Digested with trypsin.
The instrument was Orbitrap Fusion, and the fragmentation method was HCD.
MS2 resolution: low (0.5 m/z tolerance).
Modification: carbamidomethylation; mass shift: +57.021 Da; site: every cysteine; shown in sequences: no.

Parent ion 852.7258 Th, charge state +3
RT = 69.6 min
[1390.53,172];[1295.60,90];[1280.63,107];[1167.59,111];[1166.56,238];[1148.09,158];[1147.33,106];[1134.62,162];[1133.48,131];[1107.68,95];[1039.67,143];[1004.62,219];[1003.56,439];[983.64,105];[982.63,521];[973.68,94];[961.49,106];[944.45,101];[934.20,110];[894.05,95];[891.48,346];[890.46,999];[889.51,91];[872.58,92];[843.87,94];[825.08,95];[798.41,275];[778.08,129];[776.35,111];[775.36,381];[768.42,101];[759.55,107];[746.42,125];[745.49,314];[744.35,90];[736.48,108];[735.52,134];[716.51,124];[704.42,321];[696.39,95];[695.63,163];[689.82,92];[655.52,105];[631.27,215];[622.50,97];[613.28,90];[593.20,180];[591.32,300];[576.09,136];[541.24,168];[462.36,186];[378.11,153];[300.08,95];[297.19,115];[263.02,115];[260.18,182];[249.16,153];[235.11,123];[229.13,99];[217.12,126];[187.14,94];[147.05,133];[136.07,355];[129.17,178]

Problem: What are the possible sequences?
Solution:
- FDDTNPAKEDQEYIDAIESDIK | 99%

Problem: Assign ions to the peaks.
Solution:
y1-H2O: 129.17
Imm-Y: 136.07
y1: 147.05
a2: 235.11
y2: 260.18
b2: 263.02
b3: 378.11
y4: 462.36
y5: 591.32
b5: 593.20
b11-H2O 2+: 622.50
b11 2+: 631.27
y17 3+: 655.52
b12 2+: 695.63
y6: 704.42
b7-NH3: 744.35
b13-H2O 2+: 768.42
y7: 775.36
y7 isotope: 776.35
b8 or y15-H2O 2+: 889.51
y8: 890.46
y16 2+: 934.20
y17 2+: 982.63
y9: 1003.56
y9 isotope: 1004.62
y18 2+: 1039.67
b10: 1133.48
y10: 1166.56
y10 isotope: 1167.59
y11: 1295.60
b12: 1390.53

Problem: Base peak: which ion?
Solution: The peak at m/z 890.46 is assigned to y8, which represents the last 8 residues (DAIESDIK), charge 1+.

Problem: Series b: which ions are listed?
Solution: b2, b3, b5, b10, b11 and b12.

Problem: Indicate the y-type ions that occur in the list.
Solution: y1, y2, y4, y5, y6, y7, y8, y9, y10, y11, y16, y17 and y18.